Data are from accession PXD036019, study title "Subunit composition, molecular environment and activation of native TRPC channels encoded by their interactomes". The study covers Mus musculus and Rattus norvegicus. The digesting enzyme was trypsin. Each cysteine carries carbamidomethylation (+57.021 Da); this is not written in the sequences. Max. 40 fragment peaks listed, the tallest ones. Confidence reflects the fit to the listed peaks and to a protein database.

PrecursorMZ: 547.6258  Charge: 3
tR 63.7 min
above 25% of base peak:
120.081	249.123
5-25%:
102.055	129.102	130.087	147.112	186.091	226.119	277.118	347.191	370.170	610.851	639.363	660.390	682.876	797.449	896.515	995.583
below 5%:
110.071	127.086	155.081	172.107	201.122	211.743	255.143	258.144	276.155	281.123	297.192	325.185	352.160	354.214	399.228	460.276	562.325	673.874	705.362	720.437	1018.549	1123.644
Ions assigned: y1 (147.112); y2 (276.155); y3 (347.191); y4 (460.276); y6 (660.390); y7 (797.449); y7²⁺ (399.228); y8 (896.515); y9 (995.583); y11 (1123.644); y11²⁺ (562.325); y12²⁺ (610.851); y13²⁺ (639.363); y14²⁺ (682.876); b2 (277.118); y1-H2O (129.102); y1-NH3 (130.087); y2-H2O (258.144); y14-H2O²⁺ (673.874); a2 (249.123); internal GP-CO (127.086); internal GP (155.081); internal SL (201.122); internal PGA (226.119); internal PGAV (325.185); imm. E (102.055); imm. H (110.071); imm. F (120.081)
Possible sequences:
1. FESGPGAVVHSLLAEK (prob. 99%)
Chemical formula: C74H117N19O23
Calculated monoisotopic mass: 1639.8570 Da
Precursor mass error: -0.9 ppm
Bonds covered: 12 of 15
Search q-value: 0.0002
Precursor neutral mass: 1639.856 Da